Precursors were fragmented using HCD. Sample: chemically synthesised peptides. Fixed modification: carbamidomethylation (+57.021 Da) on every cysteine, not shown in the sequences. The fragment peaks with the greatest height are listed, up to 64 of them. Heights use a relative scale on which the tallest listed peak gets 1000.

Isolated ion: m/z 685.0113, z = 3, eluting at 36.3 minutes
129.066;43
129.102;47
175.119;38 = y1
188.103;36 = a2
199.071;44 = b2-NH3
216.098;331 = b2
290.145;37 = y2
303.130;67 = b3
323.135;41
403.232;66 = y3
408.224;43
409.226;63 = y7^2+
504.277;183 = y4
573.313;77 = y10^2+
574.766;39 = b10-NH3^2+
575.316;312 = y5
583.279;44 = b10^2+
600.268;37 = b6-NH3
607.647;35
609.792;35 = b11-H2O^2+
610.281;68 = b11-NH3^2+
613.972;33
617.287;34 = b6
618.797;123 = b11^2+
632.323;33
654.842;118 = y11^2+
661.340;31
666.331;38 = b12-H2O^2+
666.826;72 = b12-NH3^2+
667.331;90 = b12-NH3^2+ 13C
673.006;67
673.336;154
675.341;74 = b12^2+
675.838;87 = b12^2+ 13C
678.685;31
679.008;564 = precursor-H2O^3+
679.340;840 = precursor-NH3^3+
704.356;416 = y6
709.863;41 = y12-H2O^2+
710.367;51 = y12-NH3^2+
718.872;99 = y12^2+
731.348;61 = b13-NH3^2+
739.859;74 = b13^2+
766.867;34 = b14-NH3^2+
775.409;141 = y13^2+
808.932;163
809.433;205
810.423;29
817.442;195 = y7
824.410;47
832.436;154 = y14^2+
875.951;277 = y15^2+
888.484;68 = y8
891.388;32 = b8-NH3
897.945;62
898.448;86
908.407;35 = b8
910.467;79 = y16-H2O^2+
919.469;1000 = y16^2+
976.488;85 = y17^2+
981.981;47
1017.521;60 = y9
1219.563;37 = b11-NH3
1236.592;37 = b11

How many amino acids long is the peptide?
Number of residues: 18.

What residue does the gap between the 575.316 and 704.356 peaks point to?
Spacing 129.040 -> glutamate (E), residue mass 129.043.

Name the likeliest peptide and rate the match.
TNSSNLQYKEALEATLDR
P(correct): 99%